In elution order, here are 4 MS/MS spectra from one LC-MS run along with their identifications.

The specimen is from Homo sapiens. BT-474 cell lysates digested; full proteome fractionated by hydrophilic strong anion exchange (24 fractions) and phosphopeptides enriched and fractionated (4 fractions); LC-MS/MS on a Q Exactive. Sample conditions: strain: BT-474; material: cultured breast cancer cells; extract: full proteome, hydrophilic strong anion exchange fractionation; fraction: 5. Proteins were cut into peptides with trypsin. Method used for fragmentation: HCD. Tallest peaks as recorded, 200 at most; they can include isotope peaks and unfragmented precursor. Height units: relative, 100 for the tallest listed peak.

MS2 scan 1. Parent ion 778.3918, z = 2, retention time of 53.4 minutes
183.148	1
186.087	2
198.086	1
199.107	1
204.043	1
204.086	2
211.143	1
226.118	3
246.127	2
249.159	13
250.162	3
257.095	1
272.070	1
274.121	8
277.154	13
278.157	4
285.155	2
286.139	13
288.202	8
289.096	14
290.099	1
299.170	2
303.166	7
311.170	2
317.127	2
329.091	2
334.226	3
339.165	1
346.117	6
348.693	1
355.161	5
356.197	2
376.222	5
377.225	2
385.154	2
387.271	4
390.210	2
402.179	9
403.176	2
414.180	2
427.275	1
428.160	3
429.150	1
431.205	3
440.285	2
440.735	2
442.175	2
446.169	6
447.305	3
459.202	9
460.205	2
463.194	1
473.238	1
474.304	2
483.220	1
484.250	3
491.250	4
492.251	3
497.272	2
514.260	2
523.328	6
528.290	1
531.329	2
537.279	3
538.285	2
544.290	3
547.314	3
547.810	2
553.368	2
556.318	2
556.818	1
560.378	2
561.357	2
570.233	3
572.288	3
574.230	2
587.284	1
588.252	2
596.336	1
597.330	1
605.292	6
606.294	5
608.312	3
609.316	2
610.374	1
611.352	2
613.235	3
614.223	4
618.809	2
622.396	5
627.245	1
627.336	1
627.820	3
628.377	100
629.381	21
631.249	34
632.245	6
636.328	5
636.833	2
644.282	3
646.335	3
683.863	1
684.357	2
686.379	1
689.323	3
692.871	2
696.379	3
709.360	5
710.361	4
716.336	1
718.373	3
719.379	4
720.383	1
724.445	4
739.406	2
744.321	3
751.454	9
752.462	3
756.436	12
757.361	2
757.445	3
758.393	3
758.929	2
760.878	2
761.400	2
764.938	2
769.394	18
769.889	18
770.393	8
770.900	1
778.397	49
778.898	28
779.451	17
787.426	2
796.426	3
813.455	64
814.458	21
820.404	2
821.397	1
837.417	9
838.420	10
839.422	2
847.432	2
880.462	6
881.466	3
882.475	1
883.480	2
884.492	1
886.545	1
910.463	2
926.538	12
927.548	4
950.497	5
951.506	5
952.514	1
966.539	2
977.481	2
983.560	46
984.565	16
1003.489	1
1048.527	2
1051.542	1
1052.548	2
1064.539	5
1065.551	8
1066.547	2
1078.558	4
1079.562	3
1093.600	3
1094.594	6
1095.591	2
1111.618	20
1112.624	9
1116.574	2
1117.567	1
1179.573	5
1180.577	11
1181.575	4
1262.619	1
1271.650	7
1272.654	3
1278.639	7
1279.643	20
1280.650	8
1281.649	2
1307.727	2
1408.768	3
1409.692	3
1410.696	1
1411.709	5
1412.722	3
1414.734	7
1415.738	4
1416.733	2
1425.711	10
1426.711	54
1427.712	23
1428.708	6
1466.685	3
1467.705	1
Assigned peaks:
| m/z | ion |
|---|---|
| 288.202 | y2 +LR |
| 387.271 | y3 +V |
| 474.304 | y4 +S |
| 531.329 | y5 +G |
| 628.377 | y6 +P |
| 756.436 | y7 +Q |
| 813.455 | y8 +G |
| 926.538 | y9 +L |
| 983.560 | y10 +G |
| 1111.618 | y11 +Q |
| 556.318 | y11++ |
| 1271.650 | y12 +C[Carbamidomethyl] |
| 636.328 | y12++ |
| 692.871 | y13++ +L |
| 611.352 | y6-NH3 |
| 739.406 | y7-NH3 |
| 796.426 | y8-NH3 |
| 966.539 | y10-NH3 |
| 1093.600 | y11-H2O |
| 1094.594 | y11-NH3 |
| 547.314 | y11-H2O++ |
| 627.820 | y12-NH3++ |
| 683.863 | y13-H2O++ |
| 684.357 | y13-NH3++ |
| 769.394 | prec-H2O++ |
| 778.397 | prec++ |
| 186.087 | internal-QG |
| 226.118 | internal-QP |
| 246.127 | internal-LC[Carbamidomethyl]-CO |
| 274.121 | internal-LC[Carbamidomethyl] |
| 289.096 | internal-C[Carbamidomethyl]Q |
| 299.170 | internal-QGL |
| 346.117 | internal-C[Carbamidomethyl]QG |
| 402.179 | internal-LC[Carbamidomethyl]Q |
| 459.202 | internal-LC[Carbamidomethyl]QG |
| 290.099 | internal-C[Carbamidomethyl]Q 13C |
| 460.205 | internal-LC[Carbamidomethyl]QG 13C |
| 547.810 | y11-H2O++ 13C |
| 556.818 | y11++ 13C |
| 629.381 | y6 13C |
| 636.833 | y12++ 13C |
| 757.445 | y7 13C |
| 769.889 | prec-H2O++ 13C |
| 770.393 | prec-H2O++ 13C2 |
| 770.900 | prec-H2O++ 13C3 |
| 778.898 | prec++ 13C |
| 814.458 | y8 13C |
| 927.548 | y9 13C |
| 984.565 | y10 13C |
| 1095.591 | y11-NH3 13C |
| 1112.624 | y11 13C |
| 1272.654 | y12 13C |
ID: [Acetyl]-ELC[Carbamidomethyl]QGLGQPGSVLR
Assignment confidence: 0.90

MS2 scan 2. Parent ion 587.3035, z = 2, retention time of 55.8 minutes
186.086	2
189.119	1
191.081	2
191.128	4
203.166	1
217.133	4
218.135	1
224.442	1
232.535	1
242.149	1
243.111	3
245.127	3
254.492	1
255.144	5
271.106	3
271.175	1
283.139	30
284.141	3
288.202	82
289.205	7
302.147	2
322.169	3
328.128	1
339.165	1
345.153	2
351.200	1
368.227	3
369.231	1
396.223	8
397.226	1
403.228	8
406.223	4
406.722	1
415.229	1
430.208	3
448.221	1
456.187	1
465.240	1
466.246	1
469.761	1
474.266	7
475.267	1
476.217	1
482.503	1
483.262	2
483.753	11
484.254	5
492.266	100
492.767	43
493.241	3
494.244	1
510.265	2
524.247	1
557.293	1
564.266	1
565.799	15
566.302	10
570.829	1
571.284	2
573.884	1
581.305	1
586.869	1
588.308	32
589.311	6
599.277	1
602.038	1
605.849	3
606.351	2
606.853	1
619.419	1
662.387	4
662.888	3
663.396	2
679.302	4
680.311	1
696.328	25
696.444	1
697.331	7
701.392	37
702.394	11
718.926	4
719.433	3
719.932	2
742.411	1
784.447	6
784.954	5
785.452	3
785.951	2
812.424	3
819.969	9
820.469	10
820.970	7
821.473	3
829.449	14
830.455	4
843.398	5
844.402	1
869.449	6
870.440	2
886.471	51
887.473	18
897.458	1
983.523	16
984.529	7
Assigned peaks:
| m/z | ion |
|---|---|
| 288.202 | y2 +LR |
| 403.228 | y3 +D |
| 474.266 | y4 +A |
| 701.392 | y6 +LN |
| 351.200 | y6++ |
| 829.449 | y7 +Q |
| 415.229 | y7++ |
| 886.471 | y8 +G |
| 983.523 | y9 +P |
| 492.266 | y9++ |
| 191.081 | b1 +[Carbamyl]-F |
| 345.153 | b3 +PG |
| 271.175 | y2-NH3 |
| 571.284 | y5-NH3 |
| 812.424 | y7-NH3 |
| 406.223 | y7-H2O++ |
| 869.449 | y8-NH3 |
| 483.262 | y9-H2O++ |
| 483.753 | y9-NH3++ |
| 456.187 | b4-NH3 |
| 186.086 | internal-GQ |
| 242.149 | internal-QL |
| 283.139 | internal-PGQ |
| 396.223 | internal-PGQL |
| 510.265 | internal-PGQLN |
| 581.305 | internal-PGQLNA |
| 284.141 | internal-PGQ 13C |
| 289.205 | y2 13C |
| 397.226 | internal-PGQL 13C |
| 406.722 | y7-H2O++ 13C |
| 475.267 | y4 13C |
| 484.254 | y9-NH3++ 13C |
| 492.767 | y9++ 13C |
| 702.394 | y6 13C |
| 830.455 | y7 13C |
| 887.473 | y8 13C |
| 984.529 | y9 13C |
ID: [Carbamyl]-FPGQLNADLR
Assignment confidence: 0.99

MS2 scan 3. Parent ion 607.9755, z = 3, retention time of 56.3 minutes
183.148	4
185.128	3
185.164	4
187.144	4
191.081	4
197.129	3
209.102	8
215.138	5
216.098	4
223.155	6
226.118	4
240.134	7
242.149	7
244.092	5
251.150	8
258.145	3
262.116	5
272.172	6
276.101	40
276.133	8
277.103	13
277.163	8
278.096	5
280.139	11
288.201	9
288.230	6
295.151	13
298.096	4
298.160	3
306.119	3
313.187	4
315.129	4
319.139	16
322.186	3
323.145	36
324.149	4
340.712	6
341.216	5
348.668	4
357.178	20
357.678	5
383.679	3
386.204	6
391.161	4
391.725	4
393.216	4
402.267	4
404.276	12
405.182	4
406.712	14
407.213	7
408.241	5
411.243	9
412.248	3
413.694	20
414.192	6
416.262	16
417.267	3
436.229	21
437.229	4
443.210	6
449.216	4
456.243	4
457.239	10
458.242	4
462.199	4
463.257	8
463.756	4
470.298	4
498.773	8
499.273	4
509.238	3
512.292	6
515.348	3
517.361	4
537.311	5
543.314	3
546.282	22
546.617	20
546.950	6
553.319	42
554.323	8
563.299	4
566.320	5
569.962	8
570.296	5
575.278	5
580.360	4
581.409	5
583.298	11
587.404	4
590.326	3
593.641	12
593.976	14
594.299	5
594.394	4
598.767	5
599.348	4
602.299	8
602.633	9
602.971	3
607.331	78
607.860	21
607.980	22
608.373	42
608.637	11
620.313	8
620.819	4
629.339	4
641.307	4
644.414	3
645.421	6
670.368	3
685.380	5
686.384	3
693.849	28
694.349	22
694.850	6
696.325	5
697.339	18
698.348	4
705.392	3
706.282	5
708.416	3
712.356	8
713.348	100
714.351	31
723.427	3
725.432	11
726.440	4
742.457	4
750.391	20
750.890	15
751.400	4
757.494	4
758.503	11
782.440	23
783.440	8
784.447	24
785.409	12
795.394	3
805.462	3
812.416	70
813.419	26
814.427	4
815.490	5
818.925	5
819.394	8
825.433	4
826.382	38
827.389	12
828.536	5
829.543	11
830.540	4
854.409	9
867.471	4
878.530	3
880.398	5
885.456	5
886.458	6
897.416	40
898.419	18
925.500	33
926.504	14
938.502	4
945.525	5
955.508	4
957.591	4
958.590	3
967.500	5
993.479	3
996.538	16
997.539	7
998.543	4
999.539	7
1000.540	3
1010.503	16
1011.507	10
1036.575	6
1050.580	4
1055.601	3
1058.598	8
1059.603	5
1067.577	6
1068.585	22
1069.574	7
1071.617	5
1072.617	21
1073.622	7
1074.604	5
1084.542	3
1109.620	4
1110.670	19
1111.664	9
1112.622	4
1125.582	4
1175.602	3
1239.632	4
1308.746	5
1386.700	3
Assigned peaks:
| m/z | ion |
|---|---|
| 288.201 | y2 +IR |
| 416.262 | y3 +Q |
| 553.319 | y4 +H |
| 277.163 | y4++ |
| 713.348 | y5 +C[Carbamidomethyl] |
| 357.178 | y5++ |
| 812.416 | y6 +V |
| 406.712 | y6++ |
| 925.500 | y7 +L |
| 463.257 | y7++ |
| 996.538 | y8 +A |
| 498.773 | y8++ |
| 1125.582 | y9 +E |
| 563.299 | y9++ |
| 1239.632 | y10 +N |
| 620.313 | y10++ |
| 1386.700 | y11 +F |
| 693.849 | y11++ |
| 750.391 | y12++ +I |
| 818.925 | y13++ +H |
| 569.962 | y14+++ +A |
| 323.145 | b3 +[Carbamyl]-AAH |
| 436.229 | b4 +I |
| 583.298 | b5 +F |
| 697.339 | b6 +N |
| 826.382 | b7 +E |
| 413.694 | b7++ |
| 897.416 | b8 +A |
| 449.216 | b8++ |
| 1010.503 | b9 +L |
| 696.325 | y5-NH3 |
| 348.668 | y5-NH3++ |
| 795.394 | y6-NH3 |
| 405.182 | b7-NH3++ |
| 880.398 | b8-NH3 |
| 993.479 | b9-NH3 |
| 546.282 | b10-H2O++ |
| 295.151 | a3 |
| 602.299 | prec-NH3+++ |
| 607.980 | prec+++ |
| 185.128 | internal-AL |
| 209.102 | internal-AH |
| 216.098 | internal-NE-CO |
| 223.155 | internal-HI-CO |
| 242.149 | internal-QI |
| 244.092 | internal-NE |
| 251.150 | internal-HI |
| 262.116 | internal-FN |
| 298.096 | internal-C[Carbamidomethyl]H |
| 315.129 | internal-NEA |
| 322.186 | internal-AHI |
| 391.161 | internal-FNE |
| 462.199 | internal-FNEA |
| 324.149 | b3 13C |
| 357.678 | y5++ 13C |
| 407.213 | y6++ 13C |
| 414.192 | b7++ 13C |
| 417.267 | y3 13C |
| 437.229 | b4 13C |
| 463.756 | y7++ 13C |
| 499.273 | y8++ 13C |
| 554.323 | y4 13C |
| 570.296 | y14+++ 13C |
| 602.633 | prec-NH3+++ 13C |
| 602.971 | prec-NH3+++ 13C2 |
| 620.819 | y10++ 13C |
| 694.349 | y11++ 13C |
| 694.850 | y11++ 13C2 |
| 698.348 | b6 13C |
| 714.351 | y5 13C |
| 750.890 | y12++ 13C |
| 813.419 | y6 13C |
| 814.427 | y6 13C2 |
| 827.389 | b7 13C |
| 898.419 | b8 13C |
| 926.504 | y7 13C |
| 997.539 | y8 13C |
| 998.543 | y8 13C2 |
| 1011.507 | b9 13C |
ID: [Carbamyl]-AAHIFNEALVC[Carbamidomethyl]HQIR
Assignment confidence: 0.99

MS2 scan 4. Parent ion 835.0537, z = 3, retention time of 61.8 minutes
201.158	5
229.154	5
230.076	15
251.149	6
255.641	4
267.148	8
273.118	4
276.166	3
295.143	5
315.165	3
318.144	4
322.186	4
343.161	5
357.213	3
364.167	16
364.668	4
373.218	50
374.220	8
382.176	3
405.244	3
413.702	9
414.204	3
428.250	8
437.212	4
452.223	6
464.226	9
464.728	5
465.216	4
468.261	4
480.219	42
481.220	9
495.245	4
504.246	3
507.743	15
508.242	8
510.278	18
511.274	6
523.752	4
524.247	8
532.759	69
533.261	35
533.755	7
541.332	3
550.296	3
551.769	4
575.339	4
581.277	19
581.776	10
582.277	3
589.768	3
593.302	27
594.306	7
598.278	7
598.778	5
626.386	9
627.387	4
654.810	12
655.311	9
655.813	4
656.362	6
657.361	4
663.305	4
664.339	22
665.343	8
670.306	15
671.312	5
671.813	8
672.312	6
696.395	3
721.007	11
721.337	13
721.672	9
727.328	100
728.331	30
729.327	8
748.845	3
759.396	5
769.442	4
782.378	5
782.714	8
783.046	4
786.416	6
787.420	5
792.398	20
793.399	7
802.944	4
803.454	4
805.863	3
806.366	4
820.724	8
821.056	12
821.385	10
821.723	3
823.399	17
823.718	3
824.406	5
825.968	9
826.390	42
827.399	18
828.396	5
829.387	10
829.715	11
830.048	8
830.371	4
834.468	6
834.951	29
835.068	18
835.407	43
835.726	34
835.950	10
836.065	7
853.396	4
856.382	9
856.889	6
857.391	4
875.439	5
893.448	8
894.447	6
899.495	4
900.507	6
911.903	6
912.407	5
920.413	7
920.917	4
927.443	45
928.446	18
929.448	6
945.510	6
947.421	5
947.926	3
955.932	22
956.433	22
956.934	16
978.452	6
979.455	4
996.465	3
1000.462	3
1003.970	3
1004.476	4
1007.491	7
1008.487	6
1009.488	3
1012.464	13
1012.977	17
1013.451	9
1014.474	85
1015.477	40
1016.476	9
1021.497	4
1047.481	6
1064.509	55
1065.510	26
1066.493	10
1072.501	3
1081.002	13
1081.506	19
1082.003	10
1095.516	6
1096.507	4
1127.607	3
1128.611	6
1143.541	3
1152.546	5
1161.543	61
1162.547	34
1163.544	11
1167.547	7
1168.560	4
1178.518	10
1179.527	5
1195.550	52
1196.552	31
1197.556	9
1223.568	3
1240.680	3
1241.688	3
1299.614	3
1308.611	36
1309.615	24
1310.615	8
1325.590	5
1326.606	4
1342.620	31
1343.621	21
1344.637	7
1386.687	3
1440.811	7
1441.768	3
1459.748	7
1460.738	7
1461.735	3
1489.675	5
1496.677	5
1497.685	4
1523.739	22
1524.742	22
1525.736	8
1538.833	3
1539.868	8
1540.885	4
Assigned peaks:
| m/z | ion |
|---|---|
| 276.166 | y2 +TR |
| 373.218 | y3 +P |
| 510.278 | y4 +H |
| 255.641 | y4++ |
| 670.306 | y5 +C[Carbamidomethyl] |
| 727.328 | y6 +G |
| 364.167 | y6++ |
| 826.390 | y7 +V |
| 413.702 | y7++ |
| 927.443 | y8 +T |
| 464.226 | y8++ |
| 1014.474 | y9 +S |
| 507.743 | y9++ |
| 1161.543 | y10 +F |
| 581.277 | y10++ |
| 1308.611 | y11 +F |
| 654.810 | y11++ |
| 1496.677 | y13 +GM |
| 748.845 | y13++ |
| 805.863 | y14++ +N |
| 856.382 | y15++ +T |
| 920.413 | y16++ +Q |
| 955.932 | y17++ +A |
| 1081.002 | y19++ +HL |
| 721.007 | y19+++ |
| 782.378 | y21+++ +AL |
| 230.076 | b2 +[Carbamyl]-DA |
| 343.161 | b3 +L |
| 480.219 | b4 +H |
| 593.302 | b5 +L |
| 664.339 | b6 +A |
| 792.398 | b7 +Q |
| 893.448 | b8 +T |
| 1007.491 | b9 +N |
| 504.246 | b9++ |
| 1064.509 | b10 +G |
| 532.759 | b10++ |
| 1195.550 | b11 +M |
| 598.278 | b11++ |
| 1342.620 | b12 +F |
| 671.813 | b12++ |
| 1489.675 | b13 +F |
| 996.465 | y9-H2O |
| 1143.541 | y10-H2O |
| 911.903 | y16-NH3++ |
| 947.421 | y17-NH3++ |
| 1003.970 | y18-NH3++ |
| 875.439 | b8-H2O |
| 495.245 | b9-H2O++ |
| 1047.481 | b10-NH3 |
| 523.752 | b10-H2O++ |
| 524.247 | b10-NH3++ |
| 1178.518 | b11-NH3 |
| 589.768 | b11-NH3++ |
| 1325.590 | b12-NH3 |
| 663.305 | b12-NH3++ |
| 315.165 | a3 |
| 452.223 | a4 |
| 1167.547 | a11 |
| 829.387 | prec-NH3+++ |
| 251.149 | internal-LH |
| 267.148 | internal-FF-CO |
| 273.118 | internal-TNG |
| 295.143 | internal-FF |
| 322.186 | internal-ALH |
| 382.176 | internal-FFS |
| 364.668 | y6++ 13C |
| 374.220 | y3 13C |
| 414.204 | y7++ 13C |
| 464.728 | y8++ 13C |
| 481.220 | b4 13C |
| 508.242 | y9++ 13C |
| 533.261 | b10++ 13C |
| 581.776 | y10++ 13C |
| 582.277 | y10++ 13C2 |
| 594.306 | b5 13C |
| 598.778 | b11++ 13C |
| 655.311 | y11++ 13C |
| 655.813 | y11++ 13C2 |
| 665.343 | b6 13C |
| 671.312 | y5 13C |
| 672.312 | b12++ 13C |
| 721.337 | y19+++ 13C |
| 721.672 | y19+++ 13C2 |
| 728.331 | y6 13C |
| 782.714 | y21+++ 13C |
| 783.046 | y21+++ 13C2 |
| 793.399 | b7 13C |
| 806.366 | y14++ 13C |
| 827.399 | y7 13C |
| 828.396 | y7 13C2 |
| 829.715 | prec-NH3+++ 13C |
| 830.048 | prec-NH3+++ 13C2 |
| 856.889 | y15++ 13C |
| 857.391 | y15++ 13C2 |
| 894.447 | b8 13C |
| 912.407 | y16-NH3++ 13C |
| 920.917 | y16++ 13C |
| 928.446 | y8 13C |
| 929.448 | y8 13C2 |
| 947.926 | y17-NH3++ 13C |
| 956.433 | y17++ 13C |
| 956.934 | y17++ 13C2 |
| 1004.476 | y18-NH3++ 13C |
| 1008.487 | b9 13C |
| 1009.488 | b9 13C2 |
| 1015.477 | y9 13C |
| 1016.476 | y9 13C2 |
| 1065.510 | b10 13C |
| 1081.506 | y19++ 13C |
| 1082.003 | y19++ 13C2 |
| 1162.547 | y10 13C |
| 1163.544 | y10 13C2 |
| 1168.560 | a11 13C |
| 1179.527 | b11-NH3 13C |
| 1196.552 | b11 13C |
| 1197.556 | b11 13C2 |
| 1309.615 | y11 13C |
| 1310.615 | y11 13C2 |
| 1343.621 | b12 13C |
| 1497.685 | y13 13C |
ID: [Carbamyl]-DALHLAQTNGMFFSTVGC[Carbamidomethyl]HPTR
Assignment confidence: 0.99